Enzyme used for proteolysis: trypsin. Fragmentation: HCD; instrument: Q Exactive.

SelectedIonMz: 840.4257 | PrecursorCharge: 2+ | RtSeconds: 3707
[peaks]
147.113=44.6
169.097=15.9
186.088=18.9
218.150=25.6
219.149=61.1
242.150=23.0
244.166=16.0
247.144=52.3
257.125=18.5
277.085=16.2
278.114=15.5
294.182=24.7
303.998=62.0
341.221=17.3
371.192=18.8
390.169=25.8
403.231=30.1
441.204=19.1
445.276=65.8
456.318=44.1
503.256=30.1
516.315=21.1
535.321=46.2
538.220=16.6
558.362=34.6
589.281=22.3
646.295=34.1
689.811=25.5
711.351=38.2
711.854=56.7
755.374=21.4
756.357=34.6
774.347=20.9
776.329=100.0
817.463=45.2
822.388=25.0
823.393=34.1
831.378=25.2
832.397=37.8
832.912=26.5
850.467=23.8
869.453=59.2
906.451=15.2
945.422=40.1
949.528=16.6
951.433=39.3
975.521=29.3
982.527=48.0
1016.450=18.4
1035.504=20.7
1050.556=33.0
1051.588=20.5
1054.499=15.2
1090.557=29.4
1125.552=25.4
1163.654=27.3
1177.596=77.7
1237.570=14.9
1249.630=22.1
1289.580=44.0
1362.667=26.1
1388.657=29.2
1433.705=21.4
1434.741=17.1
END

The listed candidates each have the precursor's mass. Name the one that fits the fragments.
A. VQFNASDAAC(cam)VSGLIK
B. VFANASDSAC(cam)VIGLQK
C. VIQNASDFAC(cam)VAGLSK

Select B (VFANASDSAC(cam)VIGLQK).

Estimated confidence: 0.99
Matched peaks:
ion	m/z
y1	147.113
a2	219.149
b2	247.144
int(ANA)	257.125
y4	445.276
b5	503.256
y5	558.362
b8-H2O	774.347
y7	817.463
y9	975.521
y10	1090.557
y11	1177.596
y13	1362.667
b14-NH3	1388.657
y14	1433.705
Probably mixed in: LQEALDAEM(ox)LEDEAGGGGAGPGGAC(cam)K (3+, m/z 840.37): b2 242.150, b3 371.192, y6 589.281, y7 646.295, y10 831.378, y12 945.422